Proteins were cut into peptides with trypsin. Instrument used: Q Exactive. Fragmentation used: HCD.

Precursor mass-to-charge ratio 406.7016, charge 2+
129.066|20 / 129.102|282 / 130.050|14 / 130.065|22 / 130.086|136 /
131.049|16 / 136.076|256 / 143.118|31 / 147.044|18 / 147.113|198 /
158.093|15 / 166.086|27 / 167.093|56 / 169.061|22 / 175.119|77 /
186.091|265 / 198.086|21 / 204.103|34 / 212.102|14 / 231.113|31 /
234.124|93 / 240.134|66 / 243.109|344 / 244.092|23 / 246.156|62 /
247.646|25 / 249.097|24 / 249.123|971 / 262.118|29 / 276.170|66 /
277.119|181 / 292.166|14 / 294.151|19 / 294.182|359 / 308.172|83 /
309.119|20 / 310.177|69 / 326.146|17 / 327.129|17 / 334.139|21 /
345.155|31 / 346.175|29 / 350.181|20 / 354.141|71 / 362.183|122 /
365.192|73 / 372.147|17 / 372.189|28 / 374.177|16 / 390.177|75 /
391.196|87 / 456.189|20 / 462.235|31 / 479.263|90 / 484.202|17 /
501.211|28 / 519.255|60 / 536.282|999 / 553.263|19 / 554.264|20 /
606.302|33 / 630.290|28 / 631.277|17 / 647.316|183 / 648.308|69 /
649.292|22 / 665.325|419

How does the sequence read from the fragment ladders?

Precursor (2+) at m/z 406.7016: neutral mass 811.389 Da.

y ions: C-terminus first, starting mass water plus a proton (19.018):
y1 147.113: +128.095 = K
y2 294.182: +147.069 = F
y4 479.263: +185.081 = tentatively A + N, or G + Q, order unknown
y5 536.282: +57.019 = G
y6 665.325: +129.043 = E
Beyond the last y ion, up to the whole peptide (MH+): 147.07 = F

Reading the b ions from the N-terminus, with a proton (1.007) as the start:
b2 277.119: +276.112 = tentatively E + F, order unknown
b3 334.139: +57.020 = G

What the steps support is FEG(185.081 Da)FK; they leave the rest open.

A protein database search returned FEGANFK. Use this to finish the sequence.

The gap of 185.081 is AN, calculated 185.080.
Total: 811.386 Da calculated, 811.389 Da from the precursor.

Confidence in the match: 0.98
Identified fragments: GA internal = 129.066; y1-H2O = 129.102; y1-NH3 = 130.086; y1 = 147.113; NF-CO internal = 234.124; y4++ = 240.134; GAN internal = 243.109; a2 = 249.123; NF internal = 262.118; y2-H2O = 276.170; b2 = 277.119; y2 = 294.182; b3 = 334.139; GANF internal = 390.177; y3-NH3 = 391.196; y4-NH3 = 462.235; y4 = 479.263; b5-H2O = 501.211; y5-NH3 = 519.255; y5 = 536.282; y6-H2O = 647.316; y6 = 665.325